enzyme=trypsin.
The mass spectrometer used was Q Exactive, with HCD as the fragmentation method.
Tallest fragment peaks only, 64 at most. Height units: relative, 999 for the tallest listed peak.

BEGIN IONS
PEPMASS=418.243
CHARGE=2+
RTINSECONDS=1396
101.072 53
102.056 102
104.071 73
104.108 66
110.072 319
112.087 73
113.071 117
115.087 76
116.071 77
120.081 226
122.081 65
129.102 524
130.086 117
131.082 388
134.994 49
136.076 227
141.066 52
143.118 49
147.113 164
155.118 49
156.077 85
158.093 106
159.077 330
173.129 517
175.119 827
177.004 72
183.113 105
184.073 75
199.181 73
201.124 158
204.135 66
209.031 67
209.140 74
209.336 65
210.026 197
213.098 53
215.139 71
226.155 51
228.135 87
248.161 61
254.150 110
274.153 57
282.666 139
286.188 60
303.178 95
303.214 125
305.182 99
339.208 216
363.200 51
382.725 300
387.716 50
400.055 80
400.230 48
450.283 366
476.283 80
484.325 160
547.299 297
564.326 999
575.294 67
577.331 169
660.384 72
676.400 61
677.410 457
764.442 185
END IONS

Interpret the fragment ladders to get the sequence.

A precursor at m/z 418.243 with charge 2+ means a neutral mass of 834.471 Da.

Start at 19.018 (water plus a proton) and follow the y series from the C-terminus:
y1 175.119: +156.101 = R
y2 303.214: +128.095 = K
y3 450.283: +147.069 = F
y4 564.326: +114.043 = N
y5 677.410: +113.084 = L/I
y6 764.442: +87.032 = S
Delta mass, final y ion to intact peptide (MH+): 71.04 = A

The matched sequence, ASLNFKR, has a theoretical mass of 834.471 Da. The ladders do not distinguish L from I.

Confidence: 99%
Fragment annotation: 175.119 [y1], 303.214 [y2], 450.283 [y3], 564.326 [y4], 282.666 [y4^2+], 677.410 [y5], 339.208 [y5^2+], 764.442 [y6], 382.725 [y6^2+], 159.077 [b2], 158.093 [y1-NH3], 286.188 [y2-NH3], 547.299 [y4-NH3], 274.153 [y4-NH3^2+], 660.384 [y5-NH3], 141.066 [b2-H2O], 254.150 [b3-H2O], 131.082 [a2], 173.129 [int. SL-CO], 183.113 [int. SL-H2O], 201.124 [int. SL], 228.135 [int. LN], 112.087 [imm. R-NH3], 120.081 [imm. F]